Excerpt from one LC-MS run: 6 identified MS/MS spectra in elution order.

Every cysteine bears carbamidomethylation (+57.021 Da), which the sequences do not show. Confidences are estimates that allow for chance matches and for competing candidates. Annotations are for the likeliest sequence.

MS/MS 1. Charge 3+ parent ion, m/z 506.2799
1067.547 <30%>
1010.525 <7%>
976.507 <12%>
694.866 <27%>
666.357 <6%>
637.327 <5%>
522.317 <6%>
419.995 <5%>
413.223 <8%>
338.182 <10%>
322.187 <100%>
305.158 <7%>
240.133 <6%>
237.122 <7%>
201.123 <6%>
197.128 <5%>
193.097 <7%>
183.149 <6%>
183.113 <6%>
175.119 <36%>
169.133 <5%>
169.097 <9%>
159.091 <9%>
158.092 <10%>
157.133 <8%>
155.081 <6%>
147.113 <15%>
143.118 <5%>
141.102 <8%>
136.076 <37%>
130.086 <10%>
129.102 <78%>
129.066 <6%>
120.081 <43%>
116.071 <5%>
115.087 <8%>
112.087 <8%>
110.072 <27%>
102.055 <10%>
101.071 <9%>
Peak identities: internal GA-CO at 101.071; imm E at 102.055; imm R-NH3 at 112.087; b3-H2O++ at 120.081; internal GA at 129.066; y1-NH3 at 158.092; b2-NH3 at 169.097; y1 at 175.119; internal LS-H2O at 183.113; internal LS at 201.123; b3-NH3 at 240.133; y2-NH3 at 305.158; y2 at 322.187; y5 at 637.327; y12++ at 666.357; y13++ at 694.866; y8 at 976.507
Potential peptides:
1. KGAAGRPLELSDFR (0.90)
Modified residues: none
Matched intensity: 49%

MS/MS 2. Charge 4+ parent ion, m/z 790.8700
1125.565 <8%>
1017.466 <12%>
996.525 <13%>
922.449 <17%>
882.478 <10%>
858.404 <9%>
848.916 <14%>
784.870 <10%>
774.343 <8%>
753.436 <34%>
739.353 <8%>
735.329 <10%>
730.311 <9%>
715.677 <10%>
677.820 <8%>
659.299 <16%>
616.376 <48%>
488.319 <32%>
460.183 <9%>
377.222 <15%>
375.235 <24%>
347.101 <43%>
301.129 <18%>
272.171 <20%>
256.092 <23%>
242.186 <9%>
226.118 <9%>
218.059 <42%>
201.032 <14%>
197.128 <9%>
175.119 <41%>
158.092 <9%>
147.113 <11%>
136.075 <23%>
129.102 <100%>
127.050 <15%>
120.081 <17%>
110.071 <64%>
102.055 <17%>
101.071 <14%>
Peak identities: imm Q at 101.071; imm E at 102.055; imm H at 110.071; imm F at 120.081; imm Y at 136.075; y1-NH3 at 158.092; y1 at 175.119; b2 at 218.059; internal LK at 242.186; internal YH at 301.129; b3 at 347.101; y3 at 375.235; y6++ at 377.222; b4 at 460.183; y4 at 488.319; y5 at 616.376; b11++ at 659.299; y11++ at 677.820; y12++ at 735.329; y6 at 753.436; b7 at 774.343; y13++ at 784.870; y14++ at 848.916; y21+++ at 858.404; y7 at 882.478; y15++ at 922.449; y8 at 996.525; b9 at 1017.466; y9 at 1125.565
Potential peptides:
1. GCELKADKDYHFKVDNDENEHQLSLR (0.90)
Modified residues: only the fixed ones
Matched intensity: 72%

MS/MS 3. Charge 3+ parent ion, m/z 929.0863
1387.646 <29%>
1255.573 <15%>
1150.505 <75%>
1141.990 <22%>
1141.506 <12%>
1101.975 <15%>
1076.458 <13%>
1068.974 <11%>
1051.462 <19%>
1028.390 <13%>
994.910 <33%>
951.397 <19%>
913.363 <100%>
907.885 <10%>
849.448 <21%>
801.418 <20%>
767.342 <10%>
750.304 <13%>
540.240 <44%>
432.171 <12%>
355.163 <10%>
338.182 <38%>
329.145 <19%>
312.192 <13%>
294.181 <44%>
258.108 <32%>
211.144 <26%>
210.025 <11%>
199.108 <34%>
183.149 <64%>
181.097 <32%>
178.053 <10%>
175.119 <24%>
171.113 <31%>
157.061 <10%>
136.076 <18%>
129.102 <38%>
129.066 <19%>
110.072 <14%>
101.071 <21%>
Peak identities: imm Q at 101.071; imm Y at 136.076; b2-H2O at 157.061; internal TP-CO at 171.113; internal TP-H2O at 181.097; internal PL-CO at 183.149; internal TP at 199.108; internal PL at 211.144; b3-H2O at 258.108; internal TPL-H2O at 294.181; internal TPL at 312.192; y2 at 338.182; b4-H2O at 355.163; y4 at 540.240; y16++ at 907.885; y8 at 913.363; y17++ at 951.397; y18++ at 994.910; y9 at 1028.390; y19++ at 1051.462; y20++ at 1101.975; y21-H2O++ at 1141.506; y21-NH3++ at 1141.990; y21++ at 1150.505; y23++ at 1255.573
Potential peptides:
1. SSTPLPTISSSAENTRQN[Deamidated]GSNDSDRY (0.90)
Modified residues: deamidation on N18
Matched intensity: 74%

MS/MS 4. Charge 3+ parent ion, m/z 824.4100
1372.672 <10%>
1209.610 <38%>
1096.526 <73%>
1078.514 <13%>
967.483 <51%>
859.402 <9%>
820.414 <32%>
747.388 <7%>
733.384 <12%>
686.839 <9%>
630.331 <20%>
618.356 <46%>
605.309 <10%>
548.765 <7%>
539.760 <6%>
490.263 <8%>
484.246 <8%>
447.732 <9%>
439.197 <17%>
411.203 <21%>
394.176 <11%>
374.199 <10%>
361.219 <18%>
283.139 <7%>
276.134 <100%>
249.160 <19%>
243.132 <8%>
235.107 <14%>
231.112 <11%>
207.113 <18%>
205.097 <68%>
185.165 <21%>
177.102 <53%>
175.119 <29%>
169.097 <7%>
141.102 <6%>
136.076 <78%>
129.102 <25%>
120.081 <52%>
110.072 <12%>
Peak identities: imm H at 110.072; imm F at 120.081; imm Y at 136.076; y1 at 175.119; internal GF-CO at 177.102; internal GF at 205.097; internal FS-CO at 207.113; internal FS at 235.107; internal IE at 243.132; internal GFA at 276.134; y3 at 361.219; internal GFAY at 439.197; y8++ at 484.246; y4 at 490.263; y9-H2O++ at 539.760; y9++ at 548.765; y10++ at 605.309; y5 at 618.356; y11++ at 686.839; y6 at 733.384; y7 at 820.414; y8 at 967.483; y9-H2O at 1078.514; y9 at 1096.526; y10 at 1209.610; y11 at 1372.672
Potential peptides:
1. [Acetyl]-KFSGHPKGFAYIEFSDKESVR (0.90)
Modified residues: acetylation on the N-terminus
Matched intensity: 81%

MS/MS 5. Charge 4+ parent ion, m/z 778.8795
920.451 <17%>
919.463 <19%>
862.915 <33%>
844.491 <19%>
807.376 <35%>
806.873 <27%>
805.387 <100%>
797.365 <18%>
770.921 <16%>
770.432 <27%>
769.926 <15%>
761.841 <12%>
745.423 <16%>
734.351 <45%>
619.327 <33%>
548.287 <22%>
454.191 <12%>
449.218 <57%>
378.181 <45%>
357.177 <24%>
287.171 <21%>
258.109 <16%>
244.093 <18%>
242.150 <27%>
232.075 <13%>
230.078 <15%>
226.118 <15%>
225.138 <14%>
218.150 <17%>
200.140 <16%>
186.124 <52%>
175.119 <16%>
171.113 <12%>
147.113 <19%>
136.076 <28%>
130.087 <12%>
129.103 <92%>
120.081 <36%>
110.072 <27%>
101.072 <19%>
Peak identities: imm Q at 101.072; imm H at 110.072; y1-H2O at 129.103; y1-NH3 at 130.087; y1 at 147.113; internal AV at 171.113; b2 at 186.124; y2-H2O at 200.140; y2 at 218.150; internal PGA at 226.118; internal DN at 230.078; internal AC at 232.075; internal LQ at 242.150; internal QD at 244.093; internal ADA at 258.109; b3 at 287.171; internal LQD at 357.177; y3 at 378.181; y4 at 449.218; y5 at 548.287; y6 at 619.327; y7 at 734.351; b16-H2O++ at 797.365; y8 at 805.387; b17++ at 862.915; b18++ at 919.463
Potential peptides:
1. GKTPGAVNACHLSCSALLQDNIADAVACAK (0.90)
Modified residues: only the fixed ones
Matched intensity: 73%

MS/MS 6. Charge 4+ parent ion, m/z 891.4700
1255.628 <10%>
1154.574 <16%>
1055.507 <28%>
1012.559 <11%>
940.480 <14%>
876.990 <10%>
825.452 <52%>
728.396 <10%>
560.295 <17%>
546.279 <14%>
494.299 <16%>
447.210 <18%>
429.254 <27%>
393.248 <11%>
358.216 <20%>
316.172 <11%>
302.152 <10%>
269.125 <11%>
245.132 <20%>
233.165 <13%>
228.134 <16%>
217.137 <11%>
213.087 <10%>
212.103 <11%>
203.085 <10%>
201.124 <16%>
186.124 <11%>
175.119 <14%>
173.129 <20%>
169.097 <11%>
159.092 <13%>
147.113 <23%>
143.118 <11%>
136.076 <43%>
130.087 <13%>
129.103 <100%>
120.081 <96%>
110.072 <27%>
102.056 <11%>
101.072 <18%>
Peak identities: imm Q at 101.072; a1 at 102.056; imm F at 120.081; y1-H2O at 129.103; y1-NH3 at 130.087; imm Y at 136.076; y1 at 147.113; internal TV-CO at 173.129; internal GK at 186.124; internal TV at 201.124; internal DP at 213.087; internal NI at 228.134; y3 at 393.248; y4 at 494.299; b6 at 728.396; y7 at 825.452; b15++ at 876.990; y8 at 940.480; b18++ at 1012.559; y9 at 1055.507; y10 at 1154.574; y11 at 1255.628
Potential peptides:
1. EDKKNIILEEGKEILVGDVGQTVDDPYATFVK (0.90)
Modified residues: none
Matched intensity: 68%

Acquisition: The sample was prepared from Homo sapiens. The data were collected using HCD fragmentation.